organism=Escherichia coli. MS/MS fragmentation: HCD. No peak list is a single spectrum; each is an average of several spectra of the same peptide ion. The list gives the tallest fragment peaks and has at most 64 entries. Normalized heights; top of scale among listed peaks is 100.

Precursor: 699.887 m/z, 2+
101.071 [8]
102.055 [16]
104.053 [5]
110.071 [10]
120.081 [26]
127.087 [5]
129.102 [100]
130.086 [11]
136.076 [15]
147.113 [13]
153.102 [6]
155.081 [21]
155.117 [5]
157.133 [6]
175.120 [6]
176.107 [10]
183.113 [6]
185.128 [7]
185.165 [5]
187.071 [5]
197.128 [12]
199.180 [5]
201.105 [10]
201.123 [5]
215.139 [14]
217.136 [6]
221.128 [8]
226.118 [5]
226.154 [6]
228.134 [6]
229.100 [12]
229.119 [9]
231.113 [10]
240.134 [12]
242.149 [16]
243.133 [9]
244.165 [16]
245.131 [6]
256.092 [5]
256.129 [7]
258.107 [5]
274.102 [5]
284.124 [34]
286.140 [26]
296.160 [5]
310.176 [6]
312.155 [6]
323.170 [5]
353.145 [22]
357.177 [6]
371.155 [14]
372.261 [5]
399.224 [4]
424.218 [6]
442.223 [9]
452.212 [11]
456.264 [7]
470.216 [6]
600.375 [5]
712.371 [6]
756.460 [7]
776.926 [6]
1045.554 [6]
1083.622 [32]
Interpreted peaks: y1 +K (147.11); y2 +P (244.17); y3 +K (372.26); y5 +VE (600.38); y7 +GV (756.46); y10 +PMV (1083.62); y1-H2O (129.10); y1-NH3 (130.09); y2-H2O (226.15); a1 (102.06); immonium M (104.05)
Candidate peptides:
1) ESVPMVGVVEKPK (prob. 0.98)
Modified residues: none; Formula: C62H107N15O19S; Share of listed intensity explained: 30%; Bonds covered: 6 of 12; From protein: UTP--glucose-1-phosphate uridylyltransferase (galU, P0AEP3); Position in protein: 192-204; Taxon: Escherichia coli; Stretches of unproven order: E1-V3, P4-V6, G7-V8, V9-E10